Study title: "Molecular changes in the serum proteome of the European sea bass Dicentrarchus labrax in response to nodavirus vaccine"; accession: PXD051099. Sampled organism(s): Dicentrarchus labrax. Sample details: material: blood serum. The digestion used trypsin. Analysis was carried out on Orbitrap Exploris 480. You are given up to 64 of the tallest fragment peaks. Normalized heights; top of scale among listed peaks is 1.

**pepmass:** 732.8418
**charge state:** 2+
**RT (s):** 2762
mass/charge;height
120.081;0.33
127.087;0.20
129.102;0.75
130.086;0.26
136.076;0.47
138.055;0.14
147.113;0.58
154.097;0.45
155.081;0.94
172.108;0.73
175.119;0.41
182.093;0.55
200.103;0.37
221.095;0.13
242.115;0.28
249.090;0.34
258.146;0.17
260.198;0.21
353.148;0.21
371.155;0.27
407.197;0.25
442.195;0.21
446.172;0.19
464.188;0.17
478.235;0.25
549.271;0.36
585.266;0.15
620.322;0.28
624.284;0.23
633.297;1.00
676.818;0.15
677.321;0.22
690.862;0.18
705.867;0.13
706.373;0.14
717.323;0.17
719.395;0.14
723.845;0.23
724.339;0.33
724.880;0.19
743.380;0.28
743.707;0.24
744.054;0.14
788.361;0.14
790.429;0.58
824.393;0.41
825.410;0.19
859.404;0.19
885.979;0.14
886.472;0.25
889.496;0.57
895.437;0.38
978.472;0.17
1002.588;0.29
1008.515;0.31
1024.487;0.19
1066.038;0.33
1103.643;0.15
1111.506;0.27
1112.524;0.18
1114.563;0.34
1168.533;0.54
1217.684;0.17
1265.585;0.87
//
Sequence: QAPGSEAFQAAMEK, confident
Mass error: -1.7 ppm | Share of listed intensity explained: 56% | Backbone bonds with an ion: 11 of 13 | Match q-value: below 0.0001 | Protein: Apolipoprotein Ba (apoba, A0A8C4DSJ0) | Residues: 104-117 | Observed mass: 1463.669 Da | Order taken from the database: Q1-A2, M12-E13
Fragment ions: [(147.113, "y(1)"), (407.197, "y(3)"), (478.235, "y(4)"), (549.271, "y(5)"), (677.321, "y(6)"), (824.393, "y(7)"), (895.437, "y(8)"), (1024.487, "y(9)"), (1111.506, "y(10)"), (1168.533, "y(11)"), (1265.585, "y(12)"), (633.297, "y(12) 2+"), (200.103, "b(2)"), (788.361, "b(8)"), (129.102, "y(1)-H2O"), (130.086, "y(1)-NH3"), (258.146, "y(2)-H2O"), (624.284, "y(12)-H2O 2+"), (182.093, "b(2)-H2O"), (172.108, "a(2)"), (723.845, "p-H2O 2+"), (724.339, "p-NH3 2+"), (127.087, "int(PG-CO)"), (155.081, "int(PG)"), (242.115, "int(PGS)"), (371.155, "int(PGSE)"), (442.195, "int(PGSEA)"), (120.081, "immonium F")]
Another precursor seems to contribute: M[Oxidation]TNTLVAVTGSEVK, 2+, precursor 733.38. Ions: b(2) 249.090, y(6) 620.322, y(7) 719.395, y(8) 790.429, y(9) 889.496, y(10) 1002.588, y(12) 1217.684